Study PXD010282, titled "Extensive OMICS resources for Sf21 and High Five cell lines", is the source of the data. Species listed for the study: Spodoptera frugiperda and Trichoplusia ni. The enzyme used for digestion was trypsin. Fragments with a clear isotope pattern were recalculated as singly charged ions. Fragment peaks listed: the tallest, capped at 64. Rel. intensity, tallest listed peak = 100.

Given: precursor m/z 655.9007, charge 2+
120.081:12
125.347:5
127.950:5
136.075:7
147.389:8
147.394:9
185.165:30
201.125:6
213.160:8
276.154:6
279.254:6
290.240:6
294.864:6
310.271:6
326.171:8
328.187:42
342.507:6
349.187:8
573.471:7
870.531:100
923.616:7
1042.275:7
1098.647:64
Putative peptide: IVDLPAIIESLK
Certainty: very likely
Other possibilities: none close
Modified residues: none
Formula: C61H107N13O18
Theoretical neutral mass: 1309.7857 Da
Error: +0.9 ppm
Explained intensity: 70%
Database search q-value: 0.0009
Taxon: Trichoplusia ni
Neutral mass: 1309.787 Da
Residues the ladder does not order: I1-V2, P5-K12
Peak assignments: y8+ = 870.531, y10+ = 1098.647, b3+ = 328.187, a2+ = 185.165, b2+ = 213.160, int. DLP = 326.171, int. SL = 201.125